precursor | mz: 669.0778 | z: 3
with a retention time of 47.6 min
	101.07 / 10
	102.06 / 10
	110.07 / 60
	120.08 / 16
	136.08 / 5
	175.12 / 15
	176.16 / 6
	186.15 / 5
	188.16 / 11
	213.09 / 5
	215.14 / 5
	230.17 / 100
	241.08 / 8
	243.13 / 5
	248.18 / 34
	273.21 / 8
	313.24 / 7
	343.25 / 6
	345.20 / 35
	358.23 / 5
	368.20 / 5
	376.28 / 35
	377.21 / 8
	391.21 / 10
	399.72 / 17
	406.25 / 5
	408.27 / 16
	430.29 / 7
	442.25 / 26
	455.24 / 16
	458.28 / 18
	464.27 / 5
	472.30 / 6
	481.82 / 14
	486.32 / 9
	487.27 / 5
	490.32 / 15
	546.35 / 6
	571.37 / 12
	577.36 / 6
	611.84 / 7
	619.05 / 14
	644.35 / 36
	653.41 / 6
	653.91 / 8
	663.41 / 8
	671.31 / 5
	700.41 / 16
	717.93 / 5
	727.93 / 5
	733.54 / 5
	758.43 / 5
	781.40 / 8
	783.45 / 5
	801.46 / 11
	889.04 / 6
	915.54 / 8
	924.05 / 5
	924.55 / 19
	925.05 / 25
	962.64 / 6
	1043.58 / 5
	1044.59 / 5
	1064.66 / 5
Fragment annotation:
376.28  y1
733.54  y2
962.64  y4
481.82  y4^2
546.35  y5^2
653.41  y7^2
717.93  y8^2
345.20  b1
458.28  b2
571.37  b3
700.41  b4
801.46  b5
1043.58  b7
783.45  b5-18
430.29  a2
101.07  imm. Q
102.06  imm. E
230.17  intact tag
653.91  y7^2 iso1
1044.59  b7 iso1
Putative IDs:
* [TMT6plex]-DLLETIETQK[TMT6plex]K[TMT6plex] - 99%
Modified residues: a TMT 6/10/11-plex tag on the N-terminus, a TMT 6/10/11-plex tag on K10 and a TMT 6/10/11-plex tag on K11
Theoretical neutral mass: 2004.2075 Da
Mass error: +2.0 ppm
Intensity explained: 39%
Bonds covered: 9 of 10
Protein: GRIP and coiled-coil domain-containing protein 1 (Gcc1, Q9D4H2)
Precursor neutral mass: 2004.212 Da

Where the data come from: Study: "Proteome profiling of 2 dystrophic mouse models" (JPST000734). Sample from Mus musculus. Recorded for this sample: strain: C57BL/6 background; material: tibialis anterior muscle; health: mixed: healthy and Duchenne muscular dystrophy models; time: 16 weeks of age; multiplexed genotypes: wild type, mdx, mdx52 (3 mice each); fraction: IEF fraction 61. Peptides were produced with trypsin as the protease. Mass spectrometer: Q Exactive. Fragmentation method: HCD.